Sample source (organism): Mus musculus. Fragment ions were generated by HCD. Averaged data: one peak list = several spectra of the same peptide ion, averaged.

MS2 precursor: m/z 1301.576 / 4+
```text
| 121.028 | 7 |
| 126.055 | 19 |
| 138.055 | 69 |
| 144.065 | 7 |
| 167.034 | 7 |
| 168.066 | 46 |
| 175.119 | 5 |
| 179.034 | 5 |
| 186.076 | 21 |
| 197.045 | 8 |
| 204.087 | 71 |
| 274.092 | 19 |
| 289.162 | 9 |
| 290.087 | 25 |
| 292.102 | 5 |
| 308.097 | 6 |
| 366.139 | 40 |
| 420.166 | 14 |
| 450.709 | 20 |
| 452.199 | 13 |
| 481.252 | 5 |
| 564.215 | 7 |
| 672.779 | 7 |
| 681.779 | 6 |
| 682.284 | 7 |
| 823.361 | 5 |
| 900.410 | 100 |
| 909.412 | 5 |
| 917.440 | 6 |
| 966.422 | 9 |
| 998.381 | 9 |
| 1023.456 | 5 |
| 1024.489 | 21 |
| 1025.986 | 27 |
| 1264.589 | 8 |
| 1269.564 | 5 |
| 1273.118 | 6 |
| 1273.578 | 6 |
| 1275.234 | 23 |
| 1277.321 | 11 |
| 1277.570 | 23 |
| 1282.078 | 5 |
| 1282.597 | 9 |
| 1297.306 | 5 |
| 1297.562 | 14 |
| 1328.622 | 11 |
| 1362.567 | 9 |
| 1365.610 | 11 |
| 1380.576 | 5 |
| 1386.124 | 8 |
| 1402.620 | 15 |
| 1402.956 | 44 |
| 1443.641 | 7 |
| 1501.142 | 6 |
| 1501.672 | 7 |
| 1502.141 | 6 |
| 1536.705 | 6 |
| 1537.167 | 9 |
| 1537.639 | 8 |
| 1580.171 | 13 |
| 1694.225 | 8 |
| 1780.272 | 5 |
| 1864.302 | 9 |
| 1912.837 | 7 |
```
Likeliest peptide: [iTRAQ4plex]-C[Carbamidomethyl]DGSPRT[Phospho]PPSTPPATANLSADDDFQNTDLRTWEPEDVC[Carbamidomethyl]SFLENR (0.75); else [iTRAQ4plex]-C[Carbamidomethyl]DGS[Phospho]PRTPPSTPPATANLSADDDFQNTDLRTWEPEDVC[Carbamidomethyl]SFLENR (0.10)
Protein match: Deoxynucleoside triphosphate triphosphohydrolase SAMHD1 (Samhd1, Q60710) | Protein's organism: Mus musculus
Annotated peaks under the best match: y1 175.119; y2 289.162; y8 1024.489; y11 1365.610; y16²⁺ 1025.986; y21²⁺ 1328.622; y22²⁺ 1386.124; y23²⁺ 1443.641; y24²⁺ 1501.142; y26²⁺ 1580.171; y33³⁺ 1275.234; y37³⁺ 1402.620; b2 420.166; b4 564.215; b7 998.381; b11 1380.576; b14²⁺ 823.361; b16²⁺ 909.412; b17²⁺ 966.422; b7-H3PO4 900.410; b7-H3PO4²⁺ 450.709; b11-H3PO4 1282.597; b11-H2O 1362.567; b11-H2O²⁺ 681.779; b11-NH3²⁺ 682.284; b17-H3PO4²⁺ 917.440; precursor-NH3⁴⁺ 1297.306; precursor-NH3⁴⁺ isotope 1297.562; y37³⁺ isotope 1402.956